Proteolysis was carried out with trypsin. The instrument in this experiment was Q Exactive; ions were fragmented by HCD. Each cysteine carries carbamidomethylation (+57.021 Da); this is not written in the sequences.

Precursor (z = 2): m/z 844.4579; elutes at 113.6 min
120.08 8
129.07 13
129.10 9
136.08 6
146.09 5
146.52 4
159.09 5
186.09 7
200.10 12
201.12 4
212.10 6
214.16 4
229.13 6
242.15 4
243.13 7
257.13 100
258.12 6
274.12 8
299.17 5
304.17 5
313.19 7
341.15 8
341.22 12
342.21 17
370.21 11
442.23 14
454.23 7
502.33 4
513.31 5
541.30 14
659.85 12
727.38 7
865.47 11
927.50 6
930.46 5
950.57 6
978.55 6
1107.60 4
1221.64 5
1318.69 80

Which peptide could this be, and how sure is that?
AGQIPNEISFELLEK (0.99)

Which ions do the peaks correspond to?
120.08  immonium F
129.07  b2
129.10  y1-H2O
186.09  internal-GQ
201.12  internal-IS
212.10  internal-PN
214.16  internal-QI-CO
229.13  a3
242.15  internal-QI
243.13  internal-EI
257.13  b3
299.17  internal-GQI
341.15  internal-PNE
370.21  b4
454.23  internal-IPNE
502.33  y4
659.85  y11++
865.47  y7
978.55  y8
1107.60  y9
1221.64  y10
1318.69  y11

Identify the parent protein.
Uncharacterized protein (NEMVEDRAFT_v1g245736, A7SJR7), residues 80 to 94.